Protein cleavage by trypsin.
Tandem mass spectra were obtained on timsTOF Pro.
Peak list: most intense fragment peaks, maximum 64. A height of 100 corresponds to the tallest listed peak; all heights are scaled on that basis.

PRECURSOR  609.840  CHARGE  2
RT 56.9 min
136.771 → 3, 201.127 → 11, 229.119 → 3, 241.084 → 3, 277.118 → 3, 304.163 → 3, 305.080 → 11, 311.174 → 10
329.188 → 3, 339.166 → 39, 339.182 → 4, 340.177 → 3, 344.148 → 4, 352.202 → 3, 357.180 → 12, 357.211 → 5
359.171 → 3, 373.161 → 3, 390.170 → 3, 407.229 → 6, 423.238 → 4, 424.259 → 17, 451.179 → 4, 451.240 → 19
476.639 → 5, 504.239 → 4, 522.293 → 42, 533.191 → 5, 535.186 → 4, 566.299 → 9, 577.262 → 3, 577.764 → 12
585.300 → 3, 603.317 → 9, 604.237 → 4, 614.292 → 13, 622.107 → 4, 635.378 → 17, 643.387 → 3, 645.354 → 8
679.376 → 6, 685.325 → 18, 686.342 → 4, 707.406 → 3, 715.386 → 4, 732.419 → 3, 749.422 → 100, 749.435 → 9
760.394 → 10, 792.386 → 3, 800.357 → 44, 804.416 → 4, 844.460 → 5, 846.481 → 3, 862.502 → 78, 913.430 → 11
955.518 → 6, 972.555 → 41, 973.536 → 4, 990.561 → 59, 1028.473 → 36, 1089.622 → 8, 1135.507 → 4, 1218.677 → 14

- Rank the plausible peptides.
  DIQINIFEVK
Certainty: 99%
Other possibilities: none close

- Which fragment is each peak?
  749.422 = y6, 862.502 = y7, 990.561 = y8, 522.293 = y4, 972.555 = y8-H2O, 339.166 = b3-H2O, 635.378 = y5, 1218.677 = parent, 357.180 = b3, 201.127 = a2, 566.299 = b5-H2O, 679.376 = b6-H2O, 357.211 = y3-H2O, 844.460 = b7, 973.536 = y8-NH3, 423.238 = y7-NH3²⁺, 277.118 = int FE, 329.188 = a3, 229.119 = b2